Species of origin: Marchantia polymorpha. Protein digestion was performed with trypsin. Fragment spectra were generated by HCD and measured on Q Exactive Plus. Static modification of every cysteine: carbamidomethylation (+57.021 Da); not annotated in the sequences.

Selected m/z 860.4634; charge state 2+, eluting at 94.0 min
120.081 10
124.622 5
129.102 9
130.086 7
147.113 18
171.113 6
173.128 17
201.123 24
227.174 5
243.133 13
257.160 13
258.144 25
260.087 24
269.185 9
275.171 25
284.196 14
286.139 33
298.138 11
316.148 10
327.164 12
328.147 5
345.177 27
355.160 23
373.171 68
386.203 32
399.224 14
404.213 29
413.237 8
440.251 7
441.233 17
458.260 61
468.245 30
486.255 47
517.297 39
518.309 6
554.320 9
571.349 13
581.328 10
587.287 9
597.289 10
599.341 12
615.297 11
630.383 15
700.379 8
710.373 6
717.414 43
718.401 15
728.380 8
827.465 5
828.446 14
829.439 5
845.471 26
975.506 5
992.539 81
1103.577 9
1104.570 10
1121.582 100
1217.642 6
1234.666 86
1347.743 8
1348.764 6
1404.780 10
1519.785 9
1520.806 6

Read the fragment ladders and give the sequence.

The 2+ precursor at m/z 860.4634 corresponds to a neutral mass of 1718.912 Da.

Beginning at water plus a proton (19.018), read the y ions from the C-terminus:
y1 147.113: +128.095 = K
y2 275.171: +128.058 = Q
y3 404.213: +129.042 = E
y4 517.297: +113.084 = L/I
y5 630.383: +113.086 = L/I
y6 717.414: +87.031 = S
y7 845.471: +128.057 = Q
y8 992.539: +147.068 = F
y9 1121.582: +129.043 = E
y10 1234.666: +113.084 = L/I
y11 1347.743: +113.077 = L/I
y12 1404.780: +57.037 = G
Step from the last y ion to MH+: 315.14 = possibly E + W (order not shown)

The b ladder begins at 1.007 (a proton) and is read from the N-terminus:
b2 201.123: +200.116 = possibly L/I + S, or T + V (order not shown)
b3 316.148: +115.025 = D
b4 373.171: +57.023 = G
b5 486.255: +113.084 = L/I
b6 599.341: +113.086 = L/I
b7 728.380: +129.039 = E

Sequence with mass gaps: <200.116>DGLLEFQSLLEQK. I and L are not distinguished.

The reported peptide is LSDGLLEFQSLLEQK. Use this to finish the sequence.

200.116 Da is LS, whose residues add up to 200.116.
Calculated mass 1718.909 Da; observed 1718.912 Da.

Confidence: high
Peak assignments:
y1	147.113
y2	275.171
y3	404.213
y4	517.297
y5	630.383
y6	717.414
y7	845.471
y8	992.539
y9	1121.582
y10	1234.666
y11	1347.743
y12	1404.780
y13	1519.785
b2	201.123
b3	316.148
b4	373.171
b5	486.255
b6	599.341
b7	728.380
y1-H2O	129.102
y1-NH3	130.086
y2-H2O	257.160
y2-NH3	258.144
y3-H2O	386.203
y7-H2O	827.465
y7-NH3	828.446
y8-NH3	975.506
y9-H2O	1103.577
y10-NH3	1217.642
b3-H2O	298.138
b4-H2O	355.160
b5-H2O	468.245
b6-H2O	581.328
b7-H2O	710.373
a2	173.128
a4	345.177
a5	458.260
internal GL	171.113
internal LL	227.174
internal LE	243.133
internal SDG	260.087
internal GLL	284.196
internal DGL	286.139
internal DGLL	399.224
internal GLLE	413.237
Imm-F	120.081